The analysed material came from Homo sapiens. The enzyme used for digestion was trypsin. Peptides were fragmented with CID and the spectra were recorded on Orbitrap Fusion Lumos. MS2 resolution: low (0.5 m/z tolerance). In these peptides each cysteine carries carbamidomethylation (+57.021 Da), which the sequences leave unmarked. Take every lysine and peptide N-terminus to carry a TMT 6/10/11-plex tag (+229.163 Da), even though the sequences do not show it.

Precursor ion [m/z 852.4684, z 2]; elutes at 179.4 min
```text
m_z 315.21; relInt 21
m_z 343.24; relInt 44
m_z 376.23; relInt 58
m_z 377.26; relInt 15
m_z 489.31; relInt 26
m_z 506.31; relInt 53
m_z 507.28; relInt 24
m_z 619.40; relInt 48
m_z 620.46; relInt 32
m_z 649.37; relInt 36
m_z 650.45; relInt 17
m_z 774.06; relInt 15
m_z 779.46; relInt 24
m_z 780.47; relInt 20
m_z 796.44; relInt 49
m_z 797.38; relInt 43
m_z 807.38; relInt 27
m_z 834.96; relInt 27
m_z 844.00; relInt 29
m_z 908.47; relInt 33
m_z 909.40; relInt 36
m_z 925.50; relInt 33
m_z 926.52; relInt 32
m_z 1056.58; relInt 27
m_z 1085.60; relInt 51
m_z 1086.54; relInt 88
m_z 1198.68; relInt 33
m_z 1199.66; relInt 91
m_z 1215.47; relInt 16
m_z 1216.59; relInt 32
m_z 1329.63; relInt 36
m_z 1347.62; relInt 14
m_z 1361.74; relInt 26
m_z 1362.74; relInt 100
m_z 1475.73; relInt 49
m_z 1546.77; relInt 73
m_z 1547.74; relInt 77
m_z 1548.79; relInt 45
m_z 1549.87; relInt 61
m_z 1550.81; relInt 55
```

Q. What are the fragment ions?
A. 376.23 y1, 506.31 b2, 1085.60 y6, 796.44 y4, 619.40 b3, 343.24 b1, 649.37 y3, 908.47 b5, 1198.68 y7, 925.50 y5, 1361.74 y8, 489.31 y2, 779.46 b4, 507.28 b2 isotope, 315.21 a1, 650.45 y3 isotope, 1215.47 b7, 377.26 y1 isotope

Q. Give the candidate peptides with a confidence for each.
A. LYLCEFCLK
P(correct): 99%

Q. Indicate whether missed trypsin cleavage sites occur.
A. None.

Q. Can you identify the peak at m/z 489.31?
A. The signal at m/z 489.31 is annotated y2: the last 2 residues (LK), charge 1+.

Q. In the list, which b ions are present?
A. b1, b2, b3, b4, b5 and b7.

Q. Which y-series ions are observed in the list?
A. y1, y2, y3, y4, y5, y6, y7 and y8.